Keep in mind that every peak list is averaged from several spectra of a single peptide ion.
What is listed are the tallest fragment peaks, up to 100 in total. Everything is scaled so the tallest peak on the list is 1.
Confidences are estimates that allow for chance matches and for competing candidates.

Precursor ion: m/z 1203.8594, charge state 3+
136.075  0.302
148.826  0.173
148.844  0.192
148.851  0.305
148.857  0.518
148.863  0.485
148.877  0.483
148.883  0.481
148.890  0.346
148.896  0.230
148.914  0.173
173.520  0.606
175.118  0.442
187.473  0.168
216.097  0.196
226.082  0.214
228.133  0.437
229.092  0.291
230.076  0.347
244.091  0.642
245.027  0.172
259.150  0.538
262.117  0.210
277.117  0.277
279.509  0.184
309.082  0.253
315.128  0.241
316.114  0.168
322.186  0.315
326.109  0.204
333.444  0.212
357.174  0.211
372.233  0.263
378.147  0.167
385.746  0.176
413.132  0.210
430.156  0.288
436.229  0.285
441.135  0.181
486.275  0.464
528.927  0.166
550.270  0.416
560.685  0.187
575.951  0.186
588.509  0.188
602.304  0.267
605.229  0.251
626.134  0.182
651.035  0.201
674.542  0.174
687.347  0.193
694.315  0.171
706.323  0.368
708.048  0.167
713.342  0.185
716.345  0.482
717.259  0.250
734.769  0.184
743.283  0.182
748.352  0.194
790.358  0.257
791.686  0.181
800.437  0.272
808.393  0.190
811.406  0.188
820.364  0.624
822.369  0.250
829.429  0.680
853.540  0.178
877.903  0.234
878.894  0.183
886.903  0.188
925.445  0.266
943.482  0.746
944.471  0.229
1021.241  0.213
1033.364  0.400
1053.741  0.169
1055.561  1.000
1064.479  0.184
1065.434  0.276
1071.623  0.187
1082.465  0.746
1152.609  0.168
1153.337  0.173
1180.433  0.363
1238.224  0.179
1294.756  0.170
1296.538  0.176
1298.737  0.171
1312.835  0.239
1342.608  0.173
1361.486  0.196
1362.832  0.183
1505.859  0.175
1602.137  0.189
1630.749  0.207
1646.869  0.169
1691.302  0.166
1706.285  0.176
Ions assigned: 175.12 is y1; 322.19 is y2; 436.23 is y3; 550.27 is y4; 717.26 is y5; 1033.36 is y8; 1180.43 is y9; 259.15 is b1; 372.23 is b2; 486.28 is b3; 1055.56 is b8; 706.32 is y6-H3PO4; 820.36 is y7-H3PO4; 1082.47 is y9-H3PO4; 1296.54 is y11-H3PO4; 811.41 is b6-NH3; 925.45 is b7-NH3; 315.13 is internal-NEA; 316.11 is internal-EAD; 357.17 is internal-EIN; 430.16 is internal-NEAD
Candidate peptides:
  (+144.10)-NINDNININNDNFEINEADVFDNSS(+79.97)NNFR | 75%
  (+144.10)-NINDNININNDNFEINEADVFDNS(+79.97)SNNFR | 25%
The doubt is over which residue is modified.

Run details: Species: Plasmodium falciparum. Ions fragmented via HCD.